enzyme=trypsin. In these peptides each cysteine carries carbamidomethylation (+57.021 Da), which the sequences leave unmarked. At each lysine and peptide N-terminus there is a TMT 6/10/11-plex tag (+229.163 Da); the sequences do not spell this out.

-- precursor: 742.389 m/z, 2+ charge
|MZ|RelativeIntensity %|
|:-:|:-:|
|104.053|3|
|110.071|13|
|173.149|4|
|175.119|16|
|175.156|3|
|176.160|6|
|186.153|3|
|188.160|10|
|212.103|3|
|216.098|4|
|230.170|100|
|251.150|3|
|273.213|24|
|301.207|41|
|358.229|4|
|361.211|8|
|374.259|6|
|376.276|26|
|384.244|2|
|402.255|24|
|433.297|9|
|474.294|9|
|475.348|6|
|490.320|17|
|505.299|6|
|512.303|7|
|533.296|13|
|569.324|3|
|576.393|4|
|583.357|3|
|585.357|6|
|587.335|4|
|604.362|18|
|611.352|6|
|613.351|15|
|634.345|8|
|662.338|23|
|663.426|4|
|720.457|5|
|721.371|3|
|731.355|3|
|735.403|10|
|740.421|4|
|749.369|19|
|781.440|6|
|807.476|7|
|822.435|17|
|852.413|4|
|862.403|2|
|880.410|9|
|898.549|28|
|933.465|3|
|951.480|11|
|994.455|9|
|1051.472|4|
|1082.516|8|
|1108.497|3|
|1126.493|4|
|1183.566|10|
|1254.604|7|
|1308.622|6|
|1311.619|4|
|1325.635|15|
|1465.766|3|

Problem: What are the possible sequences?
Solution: {"ATMESMNGGK": "very high, 99%"}

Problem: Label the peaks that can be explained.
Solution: y1 at 376.276; y2 at 433.297; y3 at 490.320; y4 at 604.362; y5 at 735.403; y6 at 822.435; y7 at 951.480; y8 at 1082.516; y9 at 1183.566; b1 at 301.207; b2 at 402.255; b3 at 533.296; b4 at 662.338; b5 at 749.369; b6 at 880.410; b7 at 994.455; b8 at 1051.472; b9 at 1108.497; y4-NH3 at 587.335; y7-H2O at 933.465; b2-H2O at 384.244; b5-H2O at 731.355; b6-H2O at 862.403; a1 at 273.213; a2 at 374.259; a3 at 505.299; a4 at 634.345; a5 at 721.371; a6 at 852.413; immonium M at 104.053; tag ion at 230.170